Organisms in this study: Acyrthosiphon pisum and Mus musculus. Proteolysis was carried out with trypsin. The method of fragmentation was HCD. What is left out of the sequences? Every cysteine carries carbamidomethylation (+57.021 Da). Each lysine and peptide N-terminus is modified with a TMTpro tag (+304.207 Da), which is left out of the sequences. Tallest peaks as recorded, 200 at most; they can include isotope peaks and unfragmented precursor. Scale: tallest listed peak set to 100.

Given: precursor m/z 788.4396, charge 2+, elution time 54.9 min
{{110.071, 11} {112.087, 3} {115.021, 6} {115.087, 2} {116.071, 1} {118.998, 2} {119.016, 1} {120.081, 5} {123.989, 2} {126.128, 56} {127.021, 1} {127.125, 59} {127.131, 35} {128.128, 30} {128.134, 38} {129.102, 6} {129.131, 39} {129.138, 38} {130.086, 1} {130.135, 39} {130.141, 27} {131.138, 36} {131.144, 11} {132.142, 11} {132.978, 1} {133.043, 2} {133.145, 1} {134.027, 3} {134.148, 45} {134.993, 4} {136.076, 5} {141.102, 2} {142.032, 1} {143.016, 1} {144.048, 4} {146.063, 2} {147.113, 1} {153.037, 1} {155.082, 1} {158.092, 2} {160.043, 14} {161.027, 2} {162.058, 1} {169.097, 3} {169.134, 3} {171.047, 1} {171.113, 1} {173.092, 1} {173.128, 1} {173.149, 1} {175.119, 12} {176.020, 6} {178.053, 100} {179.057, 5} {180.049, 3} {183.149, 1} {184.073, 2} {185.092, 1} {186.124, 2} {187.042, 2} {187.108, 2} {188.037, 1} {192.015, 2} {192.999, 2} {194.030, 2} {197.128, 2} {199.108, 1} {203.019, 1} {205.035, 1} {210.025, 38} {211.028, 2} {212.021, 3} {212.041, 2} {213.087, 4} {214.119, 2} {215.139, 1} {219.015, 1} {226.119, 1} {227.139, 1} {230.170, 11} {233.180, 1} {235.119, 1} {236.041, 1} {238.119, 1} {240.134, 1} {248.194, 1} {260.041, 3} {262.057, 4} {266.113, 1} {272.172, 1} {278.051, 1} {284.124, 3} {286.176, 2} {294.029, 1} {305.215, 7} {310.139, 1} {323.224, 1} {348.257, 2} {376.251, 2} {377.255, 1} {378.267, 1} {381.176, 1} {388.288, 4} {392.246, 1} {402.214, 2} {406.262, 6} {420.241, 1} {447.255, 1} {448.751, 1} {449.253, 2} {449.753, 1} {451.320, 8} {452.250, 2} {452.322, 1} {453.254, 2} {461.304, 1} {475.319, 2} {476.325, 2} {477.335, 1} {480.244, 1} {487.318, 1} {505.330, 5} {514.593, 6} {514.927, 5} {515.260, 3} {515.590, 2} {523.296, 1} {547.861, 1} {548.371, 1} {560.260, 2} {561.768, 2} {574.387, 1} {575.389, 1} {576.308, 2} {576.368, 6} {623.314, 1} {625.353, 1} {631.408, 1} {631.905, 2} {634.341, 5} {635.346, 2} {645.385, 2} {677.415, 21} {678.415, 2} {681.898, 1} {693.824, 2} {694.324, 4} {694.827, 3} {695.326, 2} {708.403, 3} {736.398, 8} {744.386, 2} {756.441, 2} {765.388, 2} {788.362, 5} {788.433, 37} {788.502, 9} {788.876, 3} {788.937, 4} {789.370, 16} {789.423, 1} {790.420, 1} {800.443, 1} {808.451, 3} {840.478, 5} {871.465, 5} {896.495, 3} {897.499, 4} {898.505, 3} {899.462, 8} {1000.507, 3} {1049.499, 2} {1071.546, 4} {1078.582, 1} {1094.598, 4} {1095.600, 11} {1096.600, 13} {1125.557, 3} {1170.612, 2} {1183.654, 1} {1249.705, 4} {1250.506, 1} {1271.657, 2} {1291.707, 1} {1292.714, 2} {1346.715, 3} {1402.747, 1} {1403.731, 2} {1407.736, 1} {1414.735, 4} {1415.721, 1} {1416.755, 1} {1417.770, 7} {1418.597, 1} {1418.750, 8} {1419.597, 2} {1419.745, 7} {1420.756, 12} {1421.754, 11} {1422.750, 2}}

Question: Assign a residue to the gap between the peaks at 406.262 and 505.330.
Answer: The gap equals 99.068 and corresponds to valine (V), which has a residue mass of 99.068.

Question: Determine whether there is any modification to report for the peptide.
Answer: Nope.

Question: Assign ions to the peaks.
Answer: y1 +K = 451.320 | y3 +PE = 677.415 | y4 +Y = 840.478 | y5 +C = 1000.507 | y6 +A = 1071.546 | y7 +V = 1170.612 | b1 +T = 406.262 | b2 +V = 505.330 | b3 +A = 576.368 | b4 +C = 736.398 | b5 +Y = 899.462 | b7 +PE = 1125.557 | b2-H2O = 487.318 | a1 = 378.267 | a2 = 477.335 | a3 = 548.371 | a4 = 708.403 | a5 = 871.465 | precursor++ = 788.433 | C(cam) immonium = 133.043 | Y immonium = 136.076 | intact tag = 305.215 | tag reporter = 126.128 | tag reporter = 127.125 | tag reporter = 127.131 | tag reporter = 128.128 | tag reporter = 128.134 | tag reporter = 129.131 | tag reporter = 129.138 | tag reporter = 130.135 | tag reporter = 130.141 | tag reporter = 131.138 | tag reporter = 131.144 | tag reporter = 132.142 | tag reporter = 133.145 | tag reporter = 134.148 | y1 M+1 = 452.322 | y3 M+1 = 678.415 | precursor++ M+1 = 788.937

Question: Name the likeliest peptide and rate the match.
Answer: TVACYPEK - high, 99%

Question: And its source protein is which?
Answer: Sestrin-2 (Sesn2, P58043, Mus musculus), residues 427 to 434.

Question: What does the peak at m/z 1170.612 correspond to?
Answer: The annotation at m/z 1170.612 is y7, which stands for the last 7 residues (VACYPEK), charge 1+.

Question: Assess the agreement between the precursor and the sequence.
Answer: The expected m/z is 788.4385, making the error +1.5 ppm.

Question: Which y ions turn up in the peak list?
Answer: y1, y3, y4, y5, y6 and y7.